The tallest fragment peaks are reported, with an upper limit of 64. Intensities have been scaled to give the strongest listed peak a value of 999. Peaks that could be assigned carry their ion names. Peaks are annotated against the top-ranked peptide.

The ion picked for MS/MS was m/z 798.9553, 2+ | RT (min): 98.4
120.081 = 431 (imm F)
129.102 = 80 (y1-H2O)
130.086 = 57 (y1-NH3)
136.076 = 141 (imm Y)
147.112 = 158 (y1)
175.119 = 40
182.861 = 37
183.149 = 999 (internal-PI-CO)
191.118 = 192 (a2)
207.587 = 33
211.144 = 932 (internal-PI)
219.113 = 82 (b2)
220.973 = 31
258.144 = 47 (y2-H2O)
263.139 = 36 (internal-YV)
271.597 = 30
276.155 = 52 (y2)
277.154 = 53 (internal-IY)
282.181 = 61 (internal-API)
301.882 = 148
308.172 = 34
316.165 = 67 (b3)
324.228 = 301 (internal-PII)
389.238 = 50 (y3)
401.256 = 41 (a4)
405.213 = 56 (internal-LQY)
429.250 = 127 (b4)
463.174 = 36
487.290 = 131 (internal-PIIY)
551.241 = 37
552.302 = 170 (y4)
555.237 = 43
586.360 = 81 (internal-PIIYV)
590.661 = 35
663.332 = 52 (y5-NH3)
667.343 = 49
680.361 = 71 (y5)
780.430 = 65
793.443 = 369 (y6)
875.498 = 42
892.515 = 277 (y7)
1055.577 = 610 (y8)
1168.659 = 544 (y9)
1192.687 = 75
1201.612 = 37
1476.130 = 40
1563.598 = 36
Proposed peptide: FAPIIYVLQYLEK
Confidence in the match: 0.99
Molecular formula: C80H121N15O19 | Explained intensity: 88% | Protein match: Alpha-2-macroglobulin-like protein 1 (A2ML1, A8K2U0) | Residues: 978-990 | Protein's organism: Homo sapiens | Residues the ladder does not order: F1-A2

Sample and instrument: The sample was sourced from Homo sapiens. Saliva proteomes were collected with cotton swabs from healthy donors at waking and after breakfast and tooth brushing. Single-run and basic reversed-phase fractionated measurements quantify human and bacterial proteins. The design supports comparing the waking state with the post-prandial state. Fragmentation was carried out by HCD.